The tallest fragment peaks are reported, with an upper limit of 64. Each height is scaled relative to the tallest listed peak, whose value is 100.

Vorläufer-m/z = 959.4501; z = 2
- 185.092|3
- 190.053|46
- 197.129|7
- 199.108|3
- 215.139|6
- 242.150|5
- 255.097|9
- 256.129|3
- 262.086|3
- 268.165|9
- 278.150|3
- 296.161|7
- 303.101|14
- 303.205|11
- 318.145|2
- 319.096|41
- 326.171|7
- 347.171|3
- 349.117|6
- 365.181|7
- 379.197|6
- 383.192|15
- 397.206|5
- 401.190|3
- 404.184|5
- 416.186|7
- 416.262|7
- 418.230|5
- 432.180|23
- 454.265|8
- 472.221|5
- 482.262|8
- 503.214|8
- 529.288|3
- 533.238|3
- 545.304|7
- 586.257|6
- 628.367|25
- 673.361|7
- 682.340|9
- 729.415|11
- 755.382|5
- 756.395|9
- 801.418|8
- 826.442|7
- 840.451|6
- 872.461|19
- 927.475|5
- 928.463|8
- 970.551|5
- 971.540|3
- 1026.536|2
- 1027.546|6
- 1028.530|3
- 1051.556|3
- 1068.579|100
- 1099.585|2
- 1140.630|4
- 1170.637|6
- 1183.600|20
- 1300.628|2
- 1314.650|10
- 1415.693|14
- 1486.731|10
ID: [+42.0106]-M[+15.9949]ELATMDPVAQQELQR
Chance of being right: 0.90
PTMs: acetylation on the N-terminus and oxidation on M1 | Chemical formula: C79H132N22O29S2 | Monoisotopic mass: 1916.8972 Da | Error: -6.0 ppm | Cleavages seen: 12 of 15 | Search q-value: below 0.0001 | Neutral mass: 1916.886 Da | Stretches of unproven order: P8-V9, L14-R16
Peak identities:
190.05  b1
197.13  internal-PV
242.15  internal-LQ
255.10  b2-64
268.17  internal-PVA
319.10  b2
383.19  internal-DPVA
404.18  a3
416.26  y3
432.18  b3
503.21  b4
545.30  y4
586.26  b5-18
673.36  y5
801.42  y6
872.46  y7
1051.56  y9-17
1068.58  y9
1183.60  y10
1314.65  y11
1415.69  y12
1486.73  y13

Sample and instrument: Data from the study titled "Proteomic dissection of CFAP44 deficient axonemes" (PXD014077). Source species: Leishmania mexicana MHOM/GT/2001/U1103. Promastigotes extracted with 1% octylglucoside, then 1M NaCl; flagellar skeletons purified by sucrose gradient centrifugation; FASP tryptic digestion; LC-MS/MS on Q Exactive; label-free quantitation (SINQ). The sample: strain: MHOM/GT/2001/U1103 Cas9 T7; material: flagellar skeletons (axonemes) of promastigotes; genotype: parental (Cas9 T7); extract: detergent- and salt-insoluble flagellar skeleton fraction. enzyme=trypsin. Instrument and fragmentation method: Q Exactive, HCD.